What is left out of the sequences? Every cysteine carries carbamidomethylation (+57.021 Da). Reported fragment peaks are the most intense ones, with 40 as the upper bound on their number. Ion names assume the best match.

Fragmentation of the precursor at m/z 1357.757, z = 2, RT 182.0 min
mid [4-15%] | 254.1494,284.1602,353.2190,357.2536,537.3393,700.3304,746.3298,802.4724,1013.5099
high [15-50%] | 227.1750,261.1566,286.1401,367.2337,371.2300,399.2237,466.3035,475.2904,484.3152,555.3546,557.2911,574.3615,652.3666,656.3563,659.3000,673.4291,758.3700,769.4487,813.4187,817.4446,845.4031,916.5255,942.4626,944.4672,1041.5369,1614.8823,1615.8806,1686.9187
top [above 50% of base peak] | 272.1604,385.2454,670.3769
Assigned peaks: 272.16 (b(3)), 385.25 (b(4)), 670.38 (b(7)), 1615.88 (y(15)+i), 484.32 (b(5)), 367.23 (b(4)-H2O), 475.29 (y(4)), 1614.88 (y(15)), 261.16 (y(2)), 769.45 (b(8)), 466.30 (b(5)-H2O), 286.14 (internal VAD), 652.37 (b(7)-H2O), 399.22 (internal LVAD), 574.36 (y(5)), 673.43 (y(6)), 916.53 (b(9)), 555.35 (b(6)), 227.18 (internal LL), 284.16 (internal PVS), 357.25 (a(4)), 254.15 (b(3)-H2O), 802.47 (y(7)), 537.34 (b(6)-H2O)
Sequence: SALLVADVFIAPVSPTSMLEVVTLNK 99%
Modified residues: none; Elemental formula: C124H208N28O37S; Calculated mass: 2713.4976 Da

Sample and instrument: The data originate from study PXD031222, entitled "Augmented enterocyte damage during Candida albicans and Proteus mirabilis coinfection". The study's record names Candida albicans and Proteus mirabilis HI4320. Recorded for this sample: strain: HI4320; medium: KBM cell culture medium; treatment: none (unconditioned medium); time: 5 h. For digestion, trypsin was used. The instrument was Q Exactive HF.